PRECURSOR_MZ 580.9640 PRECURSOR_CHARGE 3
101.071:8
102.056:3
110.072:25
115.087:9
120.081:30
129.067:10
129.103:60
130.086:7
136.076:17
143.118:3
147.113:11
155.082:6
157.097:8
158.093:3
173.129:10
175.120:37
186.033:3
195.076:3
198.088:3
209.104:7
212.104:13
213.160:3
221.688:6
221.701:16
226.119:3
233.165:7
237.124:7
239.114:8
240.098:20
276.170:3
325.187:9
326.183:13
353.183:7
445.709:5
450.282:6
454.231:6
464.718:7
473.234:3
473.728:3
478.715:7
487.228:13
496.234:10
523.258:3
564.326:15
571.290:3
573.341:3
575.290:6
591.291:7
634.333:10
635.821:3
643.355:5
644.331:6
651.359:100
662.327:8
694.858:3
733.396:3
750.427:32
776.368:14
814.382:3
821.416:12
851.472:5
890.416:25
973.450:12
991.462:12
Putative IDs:
  [Gln->pyro-Glu]-QQITHANNTVSNFKR (almost certain)
Modified residues: cyclisation to pyroglutamate on the N-terminus
Chemical formula: C74H117N25O24
Calculated monoisotopic mass: 1739.8703 Da
Error: -0.1 ppm
Share of listed intensity explained: 67%
Cleavages seen: 12 of 14
From protein: Heat shock protein 105 kDa (HSPH1, Q92598)
Precursor neutral mass: 1739.870 Da
Order not shown by the fragments: Q1-Q2, F13-K14
Fragment annotation: Q immonium (101.071), H immonium (110.072), F immonium (120.081), y1-NH3 (158.093), y1 (175.120), internal HA (209.104), a2 (212.104), internal TH (239.114), b2 (240.098), internal FK (276.170), a3 (325.187), y5^2 (326.183), b3 (353.183), b8^2 (445.709), y3 (450.282), b4 (454.231), b9-H2O^2 (487.228), b9^2 (496.234), y4 (564.326), precursor-NH3^3 (575.290), b5 (591.291), y5-NH3 (634.333), y11-NH3^2 (635.821), y11^2 (644.331), y5 (651.359), b6 (662.327), y12^2 (694.858), y6-NH3 (733.396), y6 (750.427), b7 (776.368), y7 (851.472), b8 (890.416), b9-H2O (973.450), b9 (991.462)

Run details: organism=Homo sapiens. Sample details: material: bladder tissue; method: LC-MS/MS, Q Exactive HF. Acquired with HCD fragmentation.